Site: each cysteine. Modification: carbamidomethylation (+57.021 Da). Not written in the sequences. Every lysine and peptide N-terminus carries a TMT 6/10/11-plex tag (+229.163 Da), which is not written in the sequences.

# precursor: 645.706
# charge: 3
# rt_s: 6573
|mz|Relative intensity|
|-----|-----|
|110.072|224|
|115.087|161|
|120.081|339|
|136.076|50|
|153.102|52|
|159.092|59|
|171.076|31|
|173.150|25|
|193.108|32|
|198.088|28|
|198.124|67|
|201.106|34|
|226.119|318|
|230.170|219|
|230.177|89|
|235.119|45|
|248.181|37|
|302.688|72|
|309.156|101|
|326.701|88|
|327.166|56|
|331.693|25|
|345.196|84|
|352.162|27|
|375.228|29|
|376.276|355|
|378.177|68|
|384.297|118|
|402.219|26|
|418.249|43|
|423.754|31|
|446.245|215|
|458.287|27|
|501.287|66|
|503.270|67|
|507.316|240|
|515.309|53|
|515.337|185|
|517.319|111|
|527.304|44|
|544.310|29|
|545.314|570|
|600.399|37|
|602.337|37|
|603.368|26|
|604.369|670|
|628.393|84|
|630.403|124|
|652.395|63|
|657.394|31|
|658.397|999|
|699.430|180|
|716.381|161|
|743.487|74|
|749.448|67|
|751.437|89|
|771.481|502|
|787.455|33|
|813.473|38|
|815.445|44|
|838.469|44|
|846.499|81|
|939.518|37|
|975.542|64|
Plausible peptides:
1) DTVLLPQTSFPMK 99%
Modified residues: only the fixed ones; Cleavages seen: 11 of 12; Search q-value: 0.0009; Protein match: Isoleucine--tRNA ligase, mitochondrial (IARS2, Q9NSE4); Position in protein: 62-74; Organism: Homo sapiens; Residues whose order the peaks leave open: P6-Q7
Peak assignments: 376.276 is y1; 507.316 is y2; 604.369 is y3; 302.688 is y3(2+); 751.437 is y4; 838.469 is y5; 939.518 is y6; 345.196 is b1; 446.245 is b2; 545.314 is b3; 658.397 is b4; 771.481 is b5; 527.304 is b3-18; 418.249 is a2; 517.319 is a3; 630.403 is a4; 743.487 is a5; 198.124 is int(PQ-28); 226.119 is int(PQ); 309.156 is int(PQT-18); 327.166 is int(PQT); 120.081 is immonium F; 230.170 is cleaved tag

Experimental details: Sample species: Homo sapiens. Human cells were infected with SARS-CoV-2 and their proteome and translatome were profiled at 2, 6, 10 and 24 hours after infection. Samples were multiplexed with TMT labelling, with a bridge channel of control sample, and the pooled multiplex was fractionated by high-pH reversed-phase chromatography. Experimental condition: run type: fraction series; material: cells; fraction: 6. For digestion, trypsin was used. Spectra were recorded on Q Exactive HF using HCD fragmentation.